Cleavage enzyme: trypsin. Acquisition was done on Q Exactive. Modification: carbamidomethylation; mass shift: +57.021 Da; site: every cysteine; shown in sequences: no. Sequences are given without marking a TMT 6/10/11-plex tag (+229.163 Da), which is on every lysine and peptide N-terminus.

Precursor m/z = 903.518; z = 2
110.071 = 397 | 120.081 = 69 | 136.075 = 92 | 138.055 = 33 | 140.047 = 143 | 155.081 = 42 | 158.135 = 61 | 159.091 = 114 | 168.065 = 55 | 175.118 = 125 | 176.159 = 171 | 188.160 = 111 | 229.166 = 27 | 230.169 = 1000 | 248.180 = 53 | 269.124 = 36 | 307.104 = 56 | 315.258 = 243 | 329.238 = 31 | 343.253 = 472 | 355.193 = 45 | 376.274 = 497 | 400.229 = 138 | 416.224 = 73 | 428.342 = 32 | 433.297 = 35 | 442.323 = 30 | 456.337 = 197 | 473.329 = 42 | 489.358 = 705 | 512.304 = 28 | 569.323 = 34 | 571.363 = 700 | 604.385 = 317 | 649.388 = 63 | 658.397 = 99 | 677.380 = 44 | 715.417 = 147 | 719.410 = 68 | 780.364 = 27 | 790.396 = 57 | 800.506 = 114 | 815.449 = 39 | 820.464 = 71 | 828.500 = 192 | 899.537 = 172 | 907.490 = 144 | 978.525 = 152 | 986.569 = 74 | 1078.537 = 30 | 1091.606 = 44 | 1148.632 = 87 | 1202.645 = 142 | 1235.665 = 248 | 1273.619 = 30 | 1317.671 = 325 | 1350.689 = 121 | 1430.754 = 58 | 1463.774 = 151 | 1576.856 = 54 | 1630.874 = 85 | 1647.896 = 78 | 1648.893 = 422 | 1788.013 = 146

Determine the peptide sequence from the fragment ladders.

A neutral mass of 1805.021 Da follows from the precursor at m/z 903.518 with charge 2+.

The y ions, taken from the C-terminus, build up from water plus a proton (19.018):
y1 376.274: +357.256 = K(+229.16)
y2 489.358: +113.084 = L/I
y3 604.385: +115.027 = D
y4 719.410: +115.025 = D
y5 820.464: +101.054 = T
y6 907.490: +87.026 = S
y7 978.525: +71.035 = A
y8 1091.606: +113.081 = L/I
y9 1148.632: +57.026 = G
y10 1235.665: +87.033 = S
y11 1350.689: +115.024 = D
y12 1463.774: +113.085 = L/I
The gap from the last y ion to the whole peptide (MH+) is 342.25, which corresponds to L/I with the terminal +229.16

b ladder from the N-terminus, baseline proton = 1.007:
b1 343.253: +342.246 = L/I with the terminal +229.16
b2 456.337: +113.084 = L/I
b3 571.363: +115.026 = D
b4 658.397: +87.034 = S
b5 715.417: +57.020 = G
b6 828.500: +113.083 = L/I
b7 899.537: +71.037 = A
b8 986.569: +87.032 = S
b10 1202.645: +216.076 = a gap that fits D + T, or E + S (order open)
b11 1317.671: +115.026 = D
b12 1430.754: +113.083 = L/I
Last b -> MH+ - H2O (whole peptide): 357.26 = K(+229.16)

With a calculated mass of 1805.019 Da, LLDSGLASTDDIK is the matched peptide. The ladders do not distinguish L from I.

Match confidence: confident
Annotated peaks: 230.17 = tag ion, 315.26 = a1, 343.25 = b1, 376.27 = y1, 428.34 = a2, 456.34 = b2, 489.36 = y2, 571.36 = b3, 604.39 = y3, 658.40 = b4, 715.42 = b5, 719.41 = y4, 800.51 = a6, 820.46 = y5, 828.50 = b6, 899.54 = b7, 907.49 = y6, 978.53 = y7, 986.57 = b8, 1091.61 = y8, 1148.63 = y9, 1202.65 = b10, 1235.67 = y10, 1317.67 = b11, 1350.69 = y11, 1430.75 = b12, 1463.77 = y12